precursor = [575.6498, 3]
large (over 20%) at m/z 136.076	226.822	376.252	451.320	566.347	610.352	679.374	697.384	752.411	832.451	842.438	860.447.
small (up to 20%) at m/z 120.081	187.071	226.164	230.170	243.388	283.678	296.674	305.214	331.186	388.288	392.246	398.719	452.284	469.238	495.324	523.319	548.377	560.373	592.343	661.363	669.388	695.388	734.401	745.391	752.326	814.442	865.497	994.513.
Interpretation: (+304.21)-AFSSYLGEDK(+304.21)
Est. probability: 99%
Could also be: none close
Modified residues: a TMTpro tag on the N-terminus and a TMTpro tag on K10; Formula: C66[13C]14H123N13[15N]4O24; Monoisotopic mass: 1723.9278 Da; Precursor error: -0.1 ppm; Intensity explained: 85%; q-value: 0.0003; Residues whose order the peaks leave open: none
Peak identities:
- 697.384: b4
- 136.076: imm Y
- 679.374: b4-H2O
- 752.411: y4
- 566.347: y2
- 451.320: y1
- 860.447: b5
- 376.252: b1
- 832.451: a5
- 610.352: b3
- 842.438: b5-H2O
- 523.319: b2
- 669.388: a4
- 695.388: y3
- 305.214: intact tag
- 120.081: imm F
- 592.343: b3-H2O
- 187.071: int. GE
- 865.497: y5
- 734.401: y4-H2O
- 283.678: y2^2
- 226.164: y1^2
- 495.324: a2

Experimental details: Digestion of the proteins employed trypsin. Data acquired on Orbitrap Fusion Lumos.